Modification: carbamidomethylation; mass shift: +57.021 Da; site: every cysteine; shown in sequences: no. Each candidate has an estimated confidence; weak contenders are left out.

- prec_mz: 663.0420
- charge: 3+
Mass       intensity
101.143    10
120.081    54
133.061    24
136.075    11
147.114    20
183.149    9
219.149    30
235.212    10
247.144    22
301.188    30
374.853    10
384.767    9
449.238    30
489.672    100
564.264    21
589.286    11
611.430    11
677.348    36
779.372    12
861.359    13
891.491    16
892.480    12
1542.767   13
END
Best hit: VFLPSPITGIATLLDSASGK - 0.90
Mods: none | Formula: C91H151N21O28 | Calculated monoisotopic mass: 1986.1037 Da | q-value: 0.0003 | Species: Trypanosoma brucei | Precursor neutral mass: 1986.104 Da | Order taken from the database: V1-F2, L3-A11, T12-L13, S16-G19
What each peak is: 120.081 imm(F) | 147.114 y1 | 219.149 a2 | 247.144 b2 | 449.238 y5 | 564.264 y6 | 677.348 y7 | 891.491 y9

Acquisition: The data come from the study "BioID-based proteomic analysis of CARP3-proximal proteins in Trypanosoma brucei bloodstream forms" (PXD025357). Origin (species): Trypanosoma brucei. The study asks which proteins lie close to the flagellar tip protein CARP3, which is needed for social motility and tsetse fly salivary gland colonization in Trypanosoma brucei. Conditions of this sample: material: cells; time: bloodstream form. Peptides were generated by digestion with trypsin. Spectra from Q Exactive. Multiply charged fragments may be listed at their singly charged m/z, since the data were charge-deconvoluted.